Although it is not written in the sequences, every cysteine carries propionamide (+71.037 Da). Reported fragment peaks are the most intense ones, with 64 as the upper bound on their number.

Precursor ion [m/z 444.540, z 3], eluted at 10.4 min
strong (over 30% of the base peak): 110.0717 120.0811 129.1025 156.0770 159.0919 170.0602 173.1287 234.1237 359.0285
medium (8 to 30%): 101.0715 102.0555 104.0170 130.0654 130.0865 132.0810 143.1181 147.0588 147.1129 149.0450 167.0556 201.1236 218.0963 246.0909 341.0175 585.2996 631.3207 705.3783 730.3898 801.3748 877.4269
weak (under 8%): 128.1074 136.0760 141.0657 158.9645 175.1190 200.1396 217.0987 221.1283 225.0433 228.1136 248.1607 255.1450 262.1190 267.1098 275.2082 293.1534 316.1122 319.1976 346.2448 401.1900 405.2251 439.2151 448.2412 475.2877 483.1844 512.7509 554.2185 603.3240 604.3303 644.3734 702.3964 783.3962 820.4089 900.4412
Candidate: WCAVSEHEATK (0.99)
Share of listed intensity explained: 26%
Bond coverage: 7 of 10
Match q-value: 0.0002
Protein match: Serotransferrin (TF, P02787)
Position in protein: 27-37
Order taken from the database: W1-A3, S5-E6
Annotated peaks: 147.1129 y1; 248.1607 y2; 319.1976 y3; 448.2412 y4; 585.2996 y5; 293.1534 y5²⁺; 801.3748 y7; 401.1900 y7²⁺; 900.4412 y8; 129.1025 y1-H2O; 130.0865 y1-NH3; 483.1844 internal-SEHE; 102.0555 imm. E; 110.0717 imm. H; 159.0919 imm. W

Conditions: The sample derives from Homo sapiens. Experimental condition: material: cerebral thrombus; clinical group: acute ischemic stroke with large vessel occlusion; treatment: mechanical thrombectomy; extract: gel portion 130-40 kDa, in-gel tryptic digest. The protein sample was treated with trypsin for digestion. Mass spectrometer Q Exactive, fragmentation HCD.